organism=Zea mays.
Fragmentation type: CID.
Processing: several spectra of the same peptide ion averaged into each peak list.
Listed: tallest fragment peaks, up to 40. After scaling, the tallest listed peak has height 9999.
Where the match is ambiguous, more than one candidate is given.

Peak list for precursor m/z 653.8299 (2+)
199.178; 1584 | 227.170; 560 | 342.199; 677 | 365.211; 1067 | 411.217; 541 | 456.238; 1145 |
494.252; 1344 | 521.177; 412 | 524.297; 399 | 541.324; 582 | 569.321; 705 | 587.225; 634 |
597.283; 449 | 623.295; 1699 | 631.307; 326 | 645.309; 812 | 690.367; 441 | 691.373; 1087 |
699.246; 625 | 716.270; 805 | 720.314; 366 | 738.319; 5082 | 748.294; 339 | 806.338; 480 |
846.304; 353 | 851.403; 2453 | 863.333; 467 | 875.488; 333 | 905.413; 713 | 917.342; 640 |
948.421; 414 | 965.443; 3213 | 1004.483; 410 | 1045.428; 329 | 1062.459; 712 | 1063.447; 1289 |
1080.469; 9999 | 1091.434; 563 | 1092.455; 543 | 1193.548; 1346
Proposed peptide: LIDNLDEEFAK
Reliability: 99%
PTMs: none; Formula: C58H91N13O21; Calculated mass: 1305.6452 Da; Bonds covered: 8 of 10; Stretches of unproven order: F9-K11
Labelled peaks: 1080.47 y9, 738.32 y6, 965.44 y8, 851.40 y7, 623.30 y5, 199.18 a2, 1193.55 y10, 494.25 y4, 1063.45 y9-17, 456.24 b4, 365.21 y3, 645.31 p-17^2, 1062.46 y9-18, 569.32 b5, 342.20 b3, 541.32 a5, 227.17 b2, 597.28 y10^2, 948.42 y8-17, 521.18 int DEEF, 720.31 y6-18